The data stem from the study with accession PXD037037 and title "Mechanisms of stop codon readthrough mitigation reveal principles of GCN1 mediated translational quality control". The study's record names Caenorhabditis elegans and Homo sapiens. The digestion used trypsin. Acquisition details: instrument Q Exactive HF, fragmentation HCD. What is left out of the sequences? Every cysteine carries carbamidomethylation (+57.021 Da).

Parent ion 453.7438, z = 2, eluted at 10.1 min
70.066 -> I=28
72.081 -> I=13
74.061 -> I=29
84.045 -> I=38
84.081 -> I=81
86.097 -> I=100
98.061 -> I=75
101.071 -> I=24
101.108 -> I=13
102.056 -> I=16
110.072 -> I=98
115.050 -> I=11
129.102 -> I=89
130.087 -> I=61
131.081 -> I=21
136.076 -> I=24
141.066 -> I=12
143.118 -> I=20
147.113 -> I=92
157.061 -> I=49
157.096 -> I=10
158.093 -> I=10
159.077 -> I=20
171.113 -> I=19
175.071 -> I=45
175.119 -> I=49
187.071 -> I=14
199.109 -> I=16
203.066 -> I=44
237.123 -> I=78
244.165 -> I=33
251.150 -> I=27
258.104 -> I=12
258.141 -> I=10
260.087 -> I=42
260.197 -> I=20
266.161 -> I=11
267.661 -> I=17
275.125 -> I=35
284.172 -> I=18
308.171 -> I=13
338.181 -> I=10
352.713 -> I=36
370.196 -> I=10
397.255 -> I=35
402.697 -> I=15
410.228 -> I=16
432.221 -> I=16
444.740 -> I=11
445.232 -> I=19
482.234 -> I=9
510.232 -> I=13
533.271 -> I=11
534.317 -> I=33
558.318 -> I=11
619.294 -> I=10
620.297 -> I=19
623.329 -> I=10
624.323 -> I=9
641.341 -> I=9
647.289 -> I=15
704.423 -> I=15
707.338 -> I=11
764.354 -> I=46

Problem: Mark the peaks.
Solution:
147.113	y1+
260.197	y2+
397.255	y3+
534.317	y4+
267.661	y4++
704.423	y6+
352.713	y6++
410.228	y7++
203.066	b2+
260.087	b3+
510.232	b5+
647.289	b6+
129.102	y1-H2O+
130.087	y1-NH3+
175.071	a2+
482.234	a5+
619.294	a6+
444.740	parent-H2O++
445.232	parent-NH3++
308.171	int(GLH)
84.081	imm. K-NH3
86.097	imm. L/I
101.108	imm. K
110.072	imm. H

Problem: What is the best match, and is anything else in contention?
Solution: SN(deam)GLHHLK
Estimated probability: 99%
Competing matches: none found

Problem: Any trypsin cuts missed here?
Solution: None.

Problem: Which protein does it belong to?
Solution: Chitin-binding type-2 domain-containing protein (C39D10.7, Q18529, Caenorhabditis elegans), residues 1014 to 1021.

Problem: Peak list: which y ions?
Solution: y1, y2, y3, y4, y6 and y7.

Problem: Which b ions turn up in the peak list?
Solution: b2, b3, b5 and b6.